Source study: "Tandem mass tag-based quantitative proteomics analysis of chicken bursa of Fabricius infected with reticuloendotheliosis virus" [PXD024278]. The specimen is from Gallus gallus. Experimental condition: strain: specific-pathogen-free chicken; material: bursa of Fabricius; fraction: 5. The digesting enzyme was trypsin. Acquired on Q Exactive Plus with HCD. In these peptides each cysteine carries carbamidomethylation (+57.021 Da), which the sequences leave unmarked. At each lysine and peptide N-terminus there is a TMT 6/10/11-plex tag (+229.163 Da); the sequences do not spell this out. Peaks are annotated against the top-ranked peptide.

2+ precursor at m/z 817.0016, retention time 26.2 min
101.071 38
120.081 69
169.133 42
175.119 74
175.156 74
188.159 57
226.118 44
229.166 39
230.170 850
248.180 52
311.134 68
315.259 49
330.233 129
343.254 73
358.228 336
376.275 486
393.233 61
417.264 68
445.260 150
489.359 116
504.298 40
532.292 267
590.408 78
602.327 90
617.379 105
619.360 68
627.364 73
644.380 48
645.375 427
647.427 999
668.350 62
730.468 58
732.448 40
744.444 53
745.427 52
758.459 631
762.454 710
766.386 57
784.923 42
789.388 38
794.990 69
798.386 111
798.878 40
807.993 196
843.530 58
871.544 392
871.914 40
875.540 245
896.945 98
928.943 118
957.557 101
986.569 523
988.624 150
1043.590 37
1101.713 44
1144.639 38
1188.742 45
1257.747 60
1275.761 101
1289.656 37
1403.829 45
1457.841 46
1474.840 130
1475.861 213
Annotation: y1 376.275, y2 489.359, y3 590.408, y4 647.427, y5 762.454, y6 875.540, y7 988.624, y8 1101.713, y9 1188.742, y10 1275.761, b1 358.228, b2 445.260, b3 532.292, b4 645.375, b5 758.459, b6 871.544, b7 986.569, b8 1043.590, b9 1144.639, y5-H2O 744.444, y5-NH3 745.427, b4-H2O 627.364, a1 330.233, a2 417.264, a3 504.298, a4 617.379, a5 730.468, parent-H2O²⁺ 807.993, imm Q 101.071, intact tag 230.170
Top hit: QSSLLIN[+0.9840]GTLK (very strong)
Calculated mass: 1631.9864 Da | Explained intensity: 76% | Bonds covered: 10 of 10 | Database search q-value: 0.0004 | Measured neutral mass: 1631.989 Da | Order not fixed by the main ion series: none